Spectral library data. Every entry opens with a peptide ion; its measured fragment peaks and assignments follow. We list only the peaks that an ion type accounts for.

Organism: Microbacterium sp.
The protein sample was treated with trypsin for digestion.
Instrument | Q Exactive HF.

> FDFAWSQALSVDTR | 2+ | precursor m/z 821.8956
120.081 (999) [F immonium]
159.092 (282) [W immonium]
175.119 (125) [y1]
263.103 (332) [b2]
276.166 (562) [y2]
410.169 (241) [b3]
481.207 (67) [b4]
577.294 (209) [y5]
690.379 (128) [y6]
761.415 (124) [y7]
976.498 (377) [y9]
Reliability: confident

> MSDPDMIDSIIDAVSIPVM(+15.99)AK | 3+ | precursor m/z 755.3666
187.071 (66) [int(DA)]
201.124 (60) [y2-NH3]
229.118 (190) [int(ID)]
300.155 (67) [int(IDA)]
334.107 (70) [b3]
344.164 (195) [int(PVM(+15.99))]
365.185 (201) [y3]
415.199 (61) [int(PVM(+15.99)A)]
497.310 (453) [y5-CH4SO]
561.308 (999) [y5]
572.241 (241) [int(PDMID)]
674.388 (99) [y6]
677.224 (81) [b6]
697.427 (96) [y7-CH4SO]
761.422 (372) [y7]
790.308 (85) [b7]
860.500 (70) [y8]
974.368 (82) [b9-H2O]
992.365 (101) [b9]
1105.452 (90) [b10]
Reliability: confident